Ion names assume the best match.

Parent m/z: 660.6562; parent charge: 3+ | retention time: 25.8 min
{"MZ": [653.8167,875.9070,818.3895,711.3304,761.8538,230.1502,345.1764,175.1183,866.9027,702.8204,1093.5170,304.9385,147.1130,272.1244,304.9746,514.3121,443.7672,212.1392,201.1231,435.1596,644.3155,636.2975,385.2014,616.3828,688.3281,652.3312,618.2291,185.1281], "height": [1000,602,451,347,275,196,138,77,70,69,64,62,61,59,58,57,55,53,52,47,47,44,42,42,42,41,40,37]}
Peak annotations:
175.1183  y1 +R
644.3155  y7
818.3895  y9 +SS
1093.5170  y11 +FQ
653.8167  y13²⁺ +GR
711.3304  y14²⁺ +N(+0.98)
761.8538  y15²⁺ +T
875.9070  y17²⁺ +DL
230.1502  b2 +TK
345.1764  b3 +D
702.8204  y14-NH3²⁺
866.9027  y17-H2O²⁺
212.1392  b2-H2O
688.3281  b13-H2O²⁺
Interpretation: TKDLTN(+0.98)GRFQSSGNGPGSR
Estimated probability: 0.98
Mods: deamidation on N6
Elemental formula: C80H130N28O31
Monoisotopic mass: 1978.9457 Da
Explained intensity: 83%
Bonds covered: 9 of 18
From protein: Sushi, von Willebrand factor type A, EGF and pentraxin domain-containing protein 1 (DPMN_082738, A0A9D3Y9T2)
Location: 2672-2690
Precursor neutral mass: 1978.947 Da
Order taken from the database: T1-K2, G7-R8, F9-Q10, G13-S18

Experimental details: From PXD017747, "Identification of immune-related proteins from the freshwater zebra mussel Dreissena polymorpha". The biological material was derived from Dreissena polymorpha. Proteins were cut into peptides with trypsin. Spectra were acquired on Q Exactive HF.